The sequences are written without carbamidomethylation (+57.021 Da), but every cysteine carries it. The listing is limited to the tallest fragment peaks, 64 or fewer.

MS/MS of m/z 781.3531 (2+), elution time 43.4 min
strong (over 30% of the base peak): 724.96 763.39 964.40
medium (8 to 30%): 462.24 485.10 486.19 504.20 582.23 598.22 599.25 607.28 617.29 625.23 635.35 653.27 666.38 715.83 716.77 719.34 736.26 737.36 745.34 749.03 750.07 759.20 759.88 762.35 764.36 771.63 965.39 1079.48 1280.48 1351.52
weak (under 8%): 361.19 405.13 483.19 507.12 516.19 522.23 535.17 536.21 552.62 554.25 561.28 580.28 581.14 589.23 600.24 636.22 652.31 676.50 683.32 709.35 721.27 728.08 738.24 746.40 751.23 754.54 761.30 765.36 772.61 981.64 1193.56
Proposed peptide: IPASNDPACEGMATK
Match confidence: high, 99%
Formula: C63H104N18O24S2 | Precursor error: +0.3 ppm | Share of listed intensity explained: 28% | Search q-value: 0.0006 | Source protein: Lipoprotein (MXAN_5315, Q1D1K7) | Organism: Myxococcus xanthus | Peptide ends: one end was not made by the enzyme | Order taken from the database: P7-E10, G11-K15
Assigned peaks: 483.19 -> b5, 507.12 -> y5, 580.28 -> b6-H2O, 581.14 -> b6-NH3, 598.22 -> b6, 676.50 -> y13^2, 724.96 -> y14^2, 964.40 -> y9, 965.39 -> y9+i, 1079.48 -> y10, 1193.56 -> y11, 1280.48 -> y12, 1351.52 -> y13

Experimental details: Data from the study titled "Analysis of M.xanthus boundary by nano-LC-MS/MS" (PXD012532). Sample species: Myxococcus xanthus DK 1622. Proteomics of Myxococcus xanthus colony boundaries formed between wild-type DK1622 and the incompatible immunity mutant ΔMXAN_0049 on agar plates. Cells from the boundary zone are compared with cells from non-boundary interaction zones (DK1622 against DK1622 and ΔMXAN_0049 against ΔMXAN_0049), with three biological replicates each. Sample conditions: strain: DK1622; material: colony cells from interaction zone; medium: CTT agar (1.5%); pairing: wild type with wild type (non-boundary); genotype: wild type. The digest was prepared with trypsin. Fragmentation: CID; instrument: LTQ Orbitrap Velos. Fragment m/z values are accurate only to about 0.5.